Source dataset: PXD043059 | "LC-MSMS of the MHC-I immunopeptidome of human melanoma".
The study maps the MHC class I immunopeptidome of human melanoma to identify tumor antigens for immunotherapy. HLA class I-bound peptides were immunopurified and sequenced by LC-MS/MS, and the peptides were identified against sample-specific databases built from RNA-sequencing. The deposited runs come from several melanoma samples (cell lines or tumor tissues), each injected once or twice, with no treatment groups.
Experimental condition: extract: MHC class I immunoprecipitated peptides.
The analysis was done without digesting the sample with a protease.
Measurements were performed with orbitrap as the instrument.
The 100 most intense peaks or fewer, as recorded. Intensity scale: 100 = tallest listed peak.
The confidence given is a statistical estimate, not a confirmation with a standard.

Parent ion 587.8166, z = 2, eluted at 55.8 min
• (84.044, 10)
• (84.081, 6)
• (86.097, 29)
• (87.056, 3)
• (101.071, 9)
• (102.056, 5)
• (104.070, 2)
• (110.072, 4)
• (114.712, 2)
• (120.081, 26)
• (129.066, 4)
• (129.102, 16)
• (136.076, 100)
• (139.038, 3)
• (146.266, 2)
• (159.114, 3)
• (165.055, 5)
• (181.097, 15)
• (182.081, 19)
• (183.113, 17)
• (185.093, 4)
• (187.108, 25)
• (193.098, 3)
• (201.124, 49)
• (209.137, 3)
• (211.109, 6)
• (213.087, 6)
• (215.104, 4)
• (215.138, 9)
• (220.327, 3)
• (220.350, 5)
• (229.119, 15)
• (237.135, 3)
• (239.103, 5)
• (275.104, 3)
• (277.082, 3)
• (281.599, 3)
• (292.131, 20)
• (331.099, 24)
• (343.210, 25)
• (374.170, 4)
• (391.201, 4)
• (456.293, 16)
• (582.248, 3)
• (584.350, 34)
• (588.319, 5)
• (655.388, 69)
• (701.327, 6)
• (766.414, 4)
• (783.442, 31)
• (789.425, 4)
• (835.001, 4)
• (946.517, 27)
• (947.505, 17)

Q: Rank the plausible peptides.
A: EVYQAQLPRA [99%]

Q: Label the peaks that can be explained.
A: 343.210 = y3, 456.293 = y4, 584.350 = y5, 655.388 = y6, 783.442 = y7, 946.517 = y8, 229.119 = b2, 766.414 = y7-NH3, 211.109 = b2-H2O, 374.170 = b3-H2O, 701.327 = b6-H2O, 102.056 = a1, 201.124 = a2, 292.131 = int YQ, 391.201 = int VYQ, 84.044 = imm(E-H2O), 86.097 = imm(L/I), 101.071 = imm(Q), 136.076 = imm(Y)

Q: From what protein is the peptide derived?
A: Protein fuzzy homolog (FUZ, Q9BT04), residues 355 to 364.